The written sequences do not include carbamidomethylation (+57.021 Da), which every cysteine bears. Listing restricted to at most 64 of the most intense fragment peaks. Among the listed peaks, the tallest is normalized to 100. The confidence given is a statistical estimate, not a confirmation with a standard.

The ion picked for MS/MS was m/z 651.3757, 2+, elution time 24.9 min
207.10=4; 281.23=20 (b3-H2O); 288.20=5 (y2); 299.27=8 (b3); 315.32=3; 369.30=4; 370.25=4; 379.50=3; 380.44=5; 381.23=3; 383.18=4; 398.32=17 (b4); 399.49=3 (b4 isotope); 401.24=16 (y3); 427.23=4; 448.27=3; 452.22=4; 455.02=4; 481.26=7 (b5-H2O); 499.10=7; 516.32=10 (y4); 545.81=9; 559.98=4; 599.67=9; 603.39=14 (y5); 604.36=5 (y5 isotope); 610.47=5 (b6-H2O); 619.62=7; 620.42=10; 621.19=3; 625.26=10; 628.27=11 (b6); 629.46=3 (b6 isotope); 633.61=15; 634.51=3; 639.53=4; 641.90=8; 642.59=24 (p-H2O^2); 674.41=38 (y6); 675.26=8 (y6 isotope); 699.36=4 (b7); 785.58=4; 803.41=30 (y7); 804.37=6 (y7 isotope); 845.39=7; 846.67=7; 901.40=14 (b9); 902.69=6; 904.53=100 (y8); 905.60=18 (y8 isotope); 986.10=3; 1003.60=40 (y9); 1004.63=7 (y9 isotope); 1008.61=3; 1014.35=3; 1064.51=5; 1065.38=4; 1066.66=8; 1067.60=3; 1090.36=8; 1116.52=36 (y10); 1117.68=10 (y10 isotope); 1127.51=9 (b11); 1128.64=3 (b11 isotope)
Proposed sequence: GKLVTEASDILR
Confidence in the match: very high
Elemental formula: C56H100N16O19
Theoretical neutral mass: 1300.7351 Da
Mass error: +1.4 ppm
Matched intensity: 71%
Protein match: Aldehyde ferredoxin oxidoreductase family protein (FXB42_01365, A0A5D0WVH4)
Species: Acetobacterium wieringae
Specificity: one end was not made by the enzyme
Order not fixed by the main ion series: G1-K2

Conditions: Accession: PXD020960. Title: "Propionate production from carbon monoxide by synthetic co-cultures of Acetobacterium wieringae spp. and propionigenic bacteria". The study covers Acetobacterium wieringae and Anaerotignum neopropionicum DSM 3847. Sample details: strain: Acetobacterium wieringae strain JM + Anaerotignum neopropionicum DSM 3847; material: cell pellet; treatment: carbon monoxide with 20 mM acetate; medium: basal medium with 1 mM formate, 0.1 g/L yeast extract, 20 mM acetate, CO/N2/CO2 (50:30:20) headspace; time: day 4; extract: SDS lysate, in-gel trypsin digest; fraction: gel slice 2. The digestion used trypsin. For these measurements the instrument was LTQ Orbitrap and fragmentation was done by CID. Fragment tolerance: 0.5 m/z.